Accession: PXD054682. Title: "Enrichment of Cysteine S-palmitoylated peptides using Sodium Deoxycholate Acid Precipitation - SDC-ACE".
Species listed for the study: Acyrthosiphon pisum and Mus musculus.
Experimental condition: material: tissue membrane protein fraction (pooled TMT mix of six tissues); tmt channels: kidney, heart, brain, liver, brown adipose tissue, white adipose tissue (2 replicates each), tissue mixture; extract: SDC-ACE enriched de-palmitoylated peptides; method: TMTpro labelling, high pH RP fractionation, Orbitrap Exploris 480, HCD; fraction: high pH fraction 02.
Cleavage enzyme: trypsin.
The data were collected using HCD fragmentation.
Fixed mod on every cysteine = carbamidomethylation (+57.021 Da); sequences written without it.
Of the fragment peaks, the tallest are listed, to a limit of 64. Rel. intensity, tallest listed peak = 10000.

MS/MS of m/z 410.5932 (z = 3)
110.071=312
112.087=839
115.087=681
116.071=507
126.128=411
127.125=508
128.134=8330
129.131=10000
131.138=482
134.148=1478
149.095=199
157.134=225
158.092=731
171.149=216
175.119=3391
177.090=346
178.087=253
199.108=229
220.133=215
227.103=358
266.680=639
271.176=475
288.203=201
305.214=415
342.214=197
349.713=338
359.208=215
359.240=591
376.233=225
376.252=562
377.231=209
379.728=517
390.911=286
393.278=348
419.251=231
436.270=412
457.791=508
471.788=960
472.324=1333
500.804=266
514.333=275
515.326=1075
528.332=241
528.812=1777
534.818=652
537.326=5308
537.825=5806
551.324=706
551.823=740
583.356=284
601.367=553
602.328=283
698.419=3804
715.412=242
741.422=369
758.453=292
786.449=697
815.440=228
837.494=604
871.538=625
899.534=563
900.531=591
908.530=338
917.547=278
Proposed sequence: SLIVLTMLALR, probability 0.75
Observed mass: 1228.758 Da
Identified fragments: 112.09 -> imm. R-NH3, 158.09 -> y1-NH3, 175.12 -> y1, 271.18 -> y2-NH3, 288.20 -> y2, 342.21 -> y3-NH3, 359.24 -> y3, 472.32 -> y4, 515.33 -> y9++, 758.45 -> b7, 871.54 -> b8, 899.53 -> y8-NH3, 900.53 -> y8-NH3 isotope